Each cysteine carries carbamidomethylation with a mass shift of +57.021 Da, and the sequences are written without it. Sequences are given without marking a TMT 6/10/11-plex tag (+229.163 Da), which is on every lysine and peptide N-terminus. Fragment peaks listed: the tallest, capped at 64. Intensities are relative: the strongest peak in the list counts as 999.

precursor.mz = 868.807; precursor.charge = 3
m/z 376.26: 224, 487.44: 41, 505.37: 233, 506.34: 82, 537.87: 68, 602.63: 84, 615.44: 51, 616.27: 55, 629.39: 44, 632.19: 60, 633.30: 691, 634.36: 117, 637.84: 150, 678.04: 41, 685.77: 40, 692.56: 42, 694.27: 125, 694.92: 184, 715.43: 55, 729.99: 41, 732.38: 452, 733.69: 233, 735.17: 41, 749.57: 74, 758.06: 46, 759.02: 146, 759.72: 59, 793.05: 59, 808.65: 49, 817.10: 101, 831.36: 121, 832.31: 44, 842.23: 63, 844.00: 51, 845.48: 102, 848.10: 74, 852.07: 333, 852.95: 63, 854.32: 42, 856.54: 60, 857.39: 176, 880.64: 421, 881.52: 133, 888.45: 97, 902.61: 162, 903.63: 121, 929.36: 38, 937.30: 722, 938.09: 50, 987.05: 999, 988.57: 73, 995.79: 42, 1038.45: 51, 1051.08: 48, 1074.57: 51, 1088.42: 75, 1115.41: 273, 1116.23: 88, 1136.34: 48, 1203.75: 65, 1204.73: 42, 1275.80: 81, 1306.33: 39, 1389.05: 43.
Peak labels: 376.26 = y1, 505.37 = y2, 506.34 = y2 iso1, 616.27 = y3-NH3, 633.30 = y3, 634.36 = y3 iso1, 637.84 = b9 2+, 694.27 = b10 2+, 732.38 = y4 or b4, 759.02 = b11 2+, 831.36 = b5, 832.31 = b5 iso1, 845.48 = y5, 852.07 = b13 2+, 880.64 = b14 2+, 888.45 = b6, 902.61 = y6, 937.30 = y15 2+ or b15 2+, 1074.57 = b7, 1088.42 = y8, 1115.41 = b18 2+
Proposed peptides:
1. LLM(+15.99)EVGWEALEDAGLVQEK - confident
Chemical formula: C111[13C]8H192N24[15N]2O36S | Calculated monoisotopic mass: 2603.3922 Da | Organism: Paratrimastix pyriformis | Residues the ladder does not order: L1-V5, E8-A9, D12-A13, L15-V16

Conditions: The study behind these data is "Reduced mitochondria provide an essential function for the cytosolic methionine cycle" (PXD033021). The specimen is from Paratrimastix pyriformis. Recorded for this sample: material: cells; tmt channels: differential centrifugation subcellular fractions (LOPIT). Digestion: trypsin. Instrument and fragmentation method: Orbitrap Fusion, CID. MS2 resolution: low (0.5 m/z tolerance).